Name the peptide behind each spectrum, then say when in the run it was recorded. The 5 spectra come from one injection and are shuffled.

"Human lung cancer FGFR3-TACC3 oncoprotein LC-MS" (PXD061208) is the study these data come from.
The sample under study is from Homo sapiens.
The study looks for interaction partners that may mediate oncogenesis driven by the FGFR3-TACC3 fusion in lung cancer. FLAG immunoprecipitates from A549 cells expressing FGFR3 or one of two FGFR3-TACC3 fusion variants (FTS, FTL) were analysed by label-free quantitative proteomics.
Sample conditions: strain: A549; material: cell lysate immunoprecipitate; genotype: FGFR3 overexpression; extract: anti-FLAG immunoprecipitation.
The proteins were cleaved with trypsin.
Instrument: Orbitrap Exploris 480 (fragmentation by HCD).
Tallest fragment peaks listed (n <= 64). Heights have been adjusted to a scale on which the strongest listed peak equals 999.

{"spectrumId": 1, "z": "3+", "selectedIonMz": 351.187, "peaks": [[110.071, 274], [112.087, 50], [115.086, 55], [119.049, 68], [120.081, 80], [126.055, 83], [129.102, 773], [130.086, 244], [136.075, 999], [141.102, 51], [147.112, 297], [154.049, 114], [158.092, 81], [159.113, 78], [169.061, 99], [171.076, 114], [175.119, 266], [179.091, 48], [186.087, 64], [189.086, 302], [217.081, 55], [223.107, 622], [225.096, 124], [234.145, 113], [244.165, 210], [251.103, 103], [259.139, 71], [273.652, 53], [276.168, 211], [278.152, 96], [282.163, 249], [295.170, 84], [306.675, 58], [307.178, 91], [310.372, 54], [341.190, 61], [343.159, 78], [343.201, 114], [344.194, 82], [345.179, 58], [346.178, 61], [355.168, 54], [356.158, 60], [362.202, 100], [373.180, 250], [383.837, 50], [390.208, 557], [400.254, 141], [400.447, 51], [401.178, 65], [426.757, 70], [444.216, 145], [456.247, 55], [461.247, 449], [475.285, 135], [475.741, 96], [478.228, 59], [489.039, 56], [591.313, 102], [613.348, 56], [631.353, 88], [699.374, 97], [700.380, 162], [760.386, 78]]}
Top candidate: YKEGLANTR
Confidence in the match: 98%
Fragment assignments: 175.119: y1 | 276.168: y2 | 390.208: y3 | 461.247: y4 | 631.353: y6 | 760.386: y7 | 478.228: b4 | 591.313: b5 | 158.092: y1-NH3 | 259.139: y2-NH3 | 373.180: y3-NH3 | 444.216: y4-NH3 | 613.348: y6-H2O | 307.178: y6-H2O²⁺ | 112.087: imm. R-NH3 | 136.075: imm. Y
Recorded at 14.8 min

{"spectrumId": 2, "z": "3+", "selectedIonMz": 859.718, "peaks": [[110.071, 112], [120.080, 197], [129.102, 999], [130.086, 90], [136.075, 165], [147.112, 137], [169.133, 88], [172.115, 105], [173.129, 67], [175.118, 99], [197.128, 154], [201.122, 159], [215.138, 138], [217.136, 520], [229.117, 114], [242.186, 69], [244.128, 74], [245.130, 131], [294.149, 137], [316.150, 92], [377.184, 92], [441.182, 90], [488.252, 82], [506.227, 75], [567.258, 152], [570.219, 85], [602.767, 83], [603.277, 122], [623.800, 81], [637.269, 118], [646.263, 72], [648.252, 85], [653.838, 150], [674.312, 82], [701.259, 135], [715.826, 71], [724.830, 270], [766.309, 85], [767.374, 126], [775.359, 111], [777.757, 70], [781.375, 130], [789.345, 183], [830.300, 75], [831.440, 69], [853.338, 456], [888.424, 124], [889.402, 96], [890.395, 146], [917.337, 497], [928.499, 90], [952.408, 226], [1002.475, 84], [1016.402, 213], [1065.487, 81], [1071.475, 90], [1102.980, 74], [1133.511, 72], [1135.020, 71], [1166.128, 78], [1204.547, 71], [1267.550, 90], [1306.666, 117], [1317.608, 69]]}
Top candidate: MLKDDATDKDLSDLVSEMEM(+15.99)M(+15.99)K
Confidence in the match: 95%
Fragment assignments: 147.112: y1 | 294.149: y2 | 441.182: y3 | 570.219: y4 | 701.259: y5 | 830.300: y6 | 917.337: y7 | 1016.402: y8 | 952.408: y16²⁺ | 1102.980: y19²⁺ | 245.130: b2 | 488.252: b4 | 603.277: b5 | 674.312: b6 | 775.359: b7 | 890.395: b8 | 1133.511: b10 | 567.258: b10²⁺ | 623.800: b11²⁺ | 724.830: b13²⁺ | 781.375: b14²⁺ | 129.102: y1-H2O | 130.086: y1-NH3 | 377.184: y3-CH4SO | 506.227: y4-CH4SO | 637.269: y5-CH4SO | 766.309: y6-CH4SO | 853.338: y7-CH4SO | 1065.487: y9-CH4SO | 1267.550: y11-CH4SO | 715.826: b13-H2O²⁺ | 217.136: a2 | 173.129: internal-LS-CO | 201.122: internal-LS | 229.117: internal-DL | 242.186: internal-LK | 244.128: internal-KD | 316.150: internal-DLS
Recorded at 44.9 min

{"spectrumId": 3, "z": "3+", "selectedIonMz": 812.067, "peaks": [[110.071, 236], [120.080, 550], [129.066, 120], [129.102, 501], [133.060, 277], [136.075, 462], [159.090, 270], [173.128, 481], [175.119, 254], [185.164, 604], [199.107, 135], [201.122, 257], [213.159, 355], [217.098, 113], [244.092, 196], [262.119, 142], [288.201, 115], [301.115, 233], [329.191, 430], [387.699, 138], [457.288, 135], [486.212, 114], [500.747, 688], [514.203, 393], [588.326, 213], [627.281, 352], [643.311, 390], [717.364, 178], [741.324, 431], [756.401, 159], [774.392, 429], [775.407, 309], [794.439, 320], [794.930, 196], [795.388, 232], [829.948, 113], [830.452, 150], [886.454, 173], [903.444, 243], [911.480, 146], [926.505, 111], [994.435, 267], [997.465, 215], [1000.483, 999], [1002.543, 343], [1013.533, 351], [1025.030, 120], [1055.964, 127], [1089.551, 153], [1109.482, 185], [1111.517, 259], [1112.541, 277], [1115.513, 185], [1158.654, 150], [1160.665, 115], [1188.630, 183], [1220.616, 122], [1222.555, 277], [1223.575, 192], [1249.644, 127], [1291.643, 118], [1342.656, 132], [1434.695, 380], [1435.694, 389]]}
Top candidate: VLIDIREYWMDPEGEMKPGR
Confidence in the match: 99%
Fragment assignments: 175.119: y1 | 329.191: y3 | 457.288: y4 | 588.326: y5 | 717.364: y6 | 774.392: y7 | 387.699: y7²⁺ | 903.444: y8 | 1000.483: y9 | 500.747: y9²⁺ | 1115.513: y10 | 997.465: y16²⁺ | 1111.517: y18²⁺ | 213.159: b2 | 1002.543: b8 | 1188.630: b9 | 1434.695: b11 | 185.164: a2 | 136.075: imm. Y | 159.090: imm. W | 1435.694: b11 M+1
Probably mixed in: SINGELYAPLQHVSAVLPGGAADR/3 at m/z 812.43, with 201.122: b2 | 643.311: y7 | 756.401: y8 | 926.505: y10 | 1013.533: y11
Recorded at 45.8 min

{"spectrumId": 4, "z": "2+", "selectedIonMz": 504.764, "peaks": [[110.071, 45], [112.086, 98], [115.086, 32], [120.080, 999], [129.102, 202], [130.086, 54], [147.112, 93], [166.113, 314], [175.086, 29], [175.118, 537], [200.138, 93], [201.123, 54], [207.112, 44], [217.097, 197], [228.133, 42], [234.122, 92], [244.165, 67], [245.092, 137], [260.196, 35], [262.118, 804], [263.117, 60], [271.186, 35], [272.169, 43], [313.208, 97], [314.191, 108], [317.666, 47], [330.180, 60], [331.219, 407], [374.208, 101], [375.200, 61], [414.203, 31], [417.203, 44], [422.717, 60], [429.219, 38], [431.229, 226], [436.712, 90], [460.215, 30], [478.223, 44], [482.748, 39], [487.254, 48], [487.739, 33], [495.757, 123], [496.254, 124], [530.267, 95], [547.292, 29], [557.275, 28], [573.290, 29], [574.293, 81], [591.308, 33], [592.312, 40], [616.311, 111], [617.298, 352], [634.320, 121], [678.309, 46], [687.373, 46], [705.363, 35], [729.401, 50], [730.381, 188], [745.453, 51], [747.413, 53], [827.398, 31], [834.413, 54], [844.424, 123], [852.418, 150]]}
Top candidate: FNISTDRR
Confidence in the match: 99%
Fragment assignments: 175.118: y1 | 331.219: y2 | 547.292: y4 | 634.320: y5 | 317.666: y5²⁺ | 747.413: y6 | 374.208: y6²⁺ | 431.229: y7²⁺ | 262.118: b2 | 375.200: b3 | 678.309: b6 | 834.413: b7 | 313.208: y2-H2O | 314.191: y2-NH3 | 429.219: y3-NH3 | 530.267: y4-NH3 | 616.311: y5-H2O | 617.298: y5-NH3 | 729.401: y6-H2O | 730.381: y6-NH3 | 844.424: y7-NH3 | 422.717: y7-NH3²⁺ | 245.092: b2-NH3 | 234.122: a2 | 495.757: precursor-H2O²⁺ | 496.254: precursor-NH3²⁺ | 200.138: internal-NI-CO | 201.123: internal-IS | 228.133: internal-NI | 460.215: internal-STDR | 112.086: imm. R-NH3 | 120.080: imm. F
Recorded at 20.0 min

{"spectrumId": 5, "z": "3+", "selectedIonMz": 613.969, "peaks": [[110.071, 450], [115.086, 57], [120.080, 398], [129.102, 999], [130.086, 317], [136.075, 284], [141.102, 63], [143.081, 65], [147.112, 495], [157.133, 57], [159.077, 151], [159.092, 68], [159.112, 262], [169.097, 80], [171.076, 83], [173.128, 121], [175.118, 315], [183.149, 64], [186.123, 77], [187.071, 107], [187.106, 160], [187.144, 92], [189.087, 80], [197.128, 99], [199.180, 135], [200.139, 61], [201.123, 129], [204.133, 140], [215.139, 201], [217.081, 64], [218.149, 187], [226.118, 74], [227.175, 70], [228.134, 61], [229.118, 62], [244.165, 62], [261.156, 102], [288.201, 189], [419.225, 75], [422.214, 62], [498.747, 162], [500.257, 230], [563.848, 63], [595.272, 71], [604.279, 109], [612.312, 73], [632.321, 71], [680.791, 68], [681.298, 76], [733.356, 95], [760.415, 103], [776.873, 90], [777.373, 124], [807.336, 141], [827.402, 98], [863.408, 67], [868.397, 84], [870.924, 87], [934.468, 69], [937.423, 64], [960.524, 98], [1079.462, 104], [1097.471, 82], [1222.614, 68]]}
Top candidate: VSTSNEDFSLKDDALAK
Confidence in the match: 99%
Fragment assignments: 147.112: y1 | 218.149: y2 | 632.321: y6 | 760.415: y7 | 960.524: y9 | 1222.614: y11 | 733.356: y13²⁺ | 776.873: y14²⁺ | 827.402: y15²⁺ | 870.924: y16²⁺ | 187.106: b2 | 129.102: y1-H2O | 130.086: y1-NH3 | 200.139: y2-H2O | 201.123: y2-NH3 | 169.097: b2-H2O | 159.112: a2 | 120.080: imm. F | 777.373: y14²⁺ M+1
Recorded at 31.2 min